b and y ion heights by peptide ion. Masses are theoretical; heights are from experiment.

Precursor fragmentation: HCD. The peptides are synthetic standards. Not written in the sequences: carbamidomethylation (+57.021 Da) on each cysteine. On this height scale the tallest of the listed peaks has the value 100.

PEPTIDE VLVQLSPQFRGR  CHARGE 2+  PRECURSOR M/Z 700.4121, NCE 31
213.160,100.00 b(2)
232.140,21.00 y(2)
312.228,23.00 b(3)
380.714,14.00 y(6)(2+)
388.242,5.00 y(3)
424.230,14.00 y(7)(2+)
440.287,23.00 b(4)
480.772,10.00 y(8)(2+)
535.310,3.00 y(4)
544.802,31.01 y(9)(2+)
553.371,11.00 b(5)
594.336,66.02 y(10)(2+)
640.403,5.00 b(6)
650.878,33.01 y(11)(2+)
663.369,4.00 y(5)
760.421,34.01 y(6)
847.453,34.01 y(7)
960.537,20.00 y(8)
1088.596,18.01 y(9)
1168.684,6.00 b(10)
1187.664,10.00 y(10)
1225.705,6.00 b(11)

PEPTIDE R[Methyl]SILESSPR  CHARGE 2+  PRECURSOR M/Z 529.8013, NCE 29
175.119,23.00 y(1)
258.156,4.00 b(2)
272.172,17.00 y(2)
359.204,3.00 y(3)
446.236,100.00 y(4)
484.324,11.00 b(4)
575.278,11.00 y(5)
613.367,91.99 b(5)
688.362,18.99 y(6)
700.399,15.00 b(6)
787.431,97.02 b(7)
801.446,15.00 y(7)
888.479,49.00 y(8)

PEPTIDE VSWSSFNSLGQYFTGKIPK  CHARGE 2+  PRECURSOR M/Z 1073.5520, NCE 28
147.113,7.00 y(1)
244.166,100.00 y(2)
357.250,25.00 y(3)
460.219,6.00 b(4)
542.366,7.00 y(5)
547.251,5.00 b(5)
643.414,17.00 y(6)
790.482,6.00 y(7)
808.362,6.00 b(7)
843.946,18.01 y(15)(2+)
887.462,29.00 y(16)(2+)
951.973,25.00 b(17)(2+)
953.545,9.00 y(8)
980.502,43.99 y(17)(2+)
1008.479,7.00 b(9)
1024.018,22.00 y(18)(2+)
1138.625,43.99 y(10)
1251.710,18.01 y(11)
1338.742,14.00 y(12)
1452.785,14.00 y(13)
1686.885,6.00 y(15)

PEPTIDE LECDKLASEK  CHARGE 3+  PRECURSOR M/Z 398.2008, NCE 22
147.113,6.56 y(1)
243.134,19.68 b(2)
274.158,3.28 y(5)(2+)
338.205,3.28 y(6)(2+)
363.187,8.20 y(3)
380.189,1.64 b(6)(2+)
395.719,4.92 y(7)(2+)
434.225,14.76 y(4)
475.734,100.00 y(8)(2+)
518.192,1.64 b(4)
540.255,86.87 y(9)(2+)
547.309,4.92 y(5)
646.286,3.28 b(5)

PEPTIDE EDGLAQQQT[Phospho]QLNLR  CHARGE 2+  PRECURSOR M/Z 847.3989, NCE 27
175.119,54.98 y(1)
288.203,50.98 y(2)
302.098,56.01 b(3)
402.246,100.00 y(3)
415.182,27.00 b(4)
486.219,41.99 b(5)
515.330,66.02 y(4)
540.763,16.00 y(8)(2+)
604.793,24.00 y(9)(2+)
614.278,25.00 b(6)
640.311,38.99 y(10)(2+)
643.389,42.99 y(5)
742.337,24.00 b(7)
824.403,42.99 y(6)
870.395,17.00 b(8)
952.461,42.99 y(7)
1080.520,26.00 y(8)
1208.578,16.00 y(9)
1279.615,91.99 y(10)

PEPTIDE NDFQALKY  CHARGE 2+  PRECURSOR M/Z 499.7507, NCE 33
182.081,77.98 y(1)
230.077,66.99 b(2)
310.176,100.00 y(2)
377.146,34.01 b(3)
423.260,24.00 y(3)
494.297,42.99 y(4)
505.204,7.00 b(4)
576.241,18.01 b(5)
622.356,21.00 y(5)
769.424,39.99 y(6)
817.420,35.01 b(7)
884.451,13.00 y(7)